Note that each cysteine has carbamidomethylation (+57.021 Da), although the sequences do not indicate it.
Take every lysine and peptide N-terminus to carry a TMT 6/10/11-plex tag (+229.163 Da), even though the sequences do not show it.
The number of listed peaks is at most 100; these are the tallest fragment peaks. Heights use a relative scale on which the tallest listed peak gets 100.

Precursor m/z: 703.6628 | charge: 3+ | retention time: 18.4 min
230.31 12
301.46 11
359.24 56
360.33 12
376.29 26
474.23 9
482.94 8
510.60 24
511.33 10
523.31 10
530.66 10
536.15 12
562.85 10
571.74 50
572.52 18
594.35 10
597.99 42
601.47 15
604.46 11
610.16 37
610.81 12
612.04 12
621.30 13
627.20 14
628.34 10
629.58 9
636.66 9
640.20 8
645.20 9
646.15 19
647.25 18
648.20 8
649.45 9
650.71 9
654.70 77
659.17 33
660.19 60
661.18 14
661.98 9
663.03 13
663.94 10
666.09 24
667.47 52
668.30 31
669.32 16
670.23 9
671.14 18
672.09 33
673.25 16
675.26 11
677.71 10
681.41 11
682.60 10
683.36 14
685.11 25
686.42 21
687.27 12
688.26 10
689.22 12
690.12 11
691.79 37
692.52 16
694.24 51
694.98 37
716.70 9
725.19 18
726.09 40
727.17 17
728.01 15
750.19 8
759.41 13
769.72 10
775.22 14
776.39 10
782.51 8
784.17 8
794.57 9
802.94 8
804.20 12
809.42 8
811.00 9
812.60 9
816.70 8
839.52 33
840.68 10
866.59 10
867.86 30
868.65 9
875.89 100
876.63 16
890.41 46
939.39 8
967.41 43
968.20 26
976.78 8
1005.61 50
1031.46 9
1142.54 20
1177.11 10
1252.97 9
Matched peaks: [(474.23, "y4"), (660.19, "y6"), (775.22, "y7"), (890.41, "y8"), (1005.61, "y9"), (1142.54, "y10"), (571.74, "y10²⁺"), (692.52, "y12²⁺"), (794.57, "y14²⁺"), (839.52, "b5"), (967.41, "b6"), (610.16, "b8²⁺"), (359.24, "y3 or b1"), (875.89, "y15²⁺ or b13²⁺"), (661.18, "y6 iso1"), (840.68, "b5 iso1")]
Peptide call: EYFGLQHDDDSVDSPR [confident, 99%]
Modifications: only the fixed ones | Monoisotopic mass: 2107.9650 Da | Matched intensity: 29% | Bond coverage: 9 of 15 | Source protein: Tyrosine-protein phosphatase non-receptor type 3 (PTPN3, P26045) | Location: 68-83 | Order taken from the database: E1-Y2, F3-G4, S11-V12, D13-R16

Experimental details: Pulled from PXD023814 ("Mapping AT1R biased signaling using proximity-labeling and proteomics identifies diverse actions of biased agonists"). Derived from Homo sapiens. Sample details: material: cells (streptavidin-enriched proximity-labeled proteins); genotype: doxycycline-inducible AT1R-APEX overexpression; extract: biotin-streptavidin enrichment; method: TMT multiplexed labeling, Orbitrap. The proteins had been digested by trypsin. Fragmented using CID. Fragment tolerance: 0.5 m/z.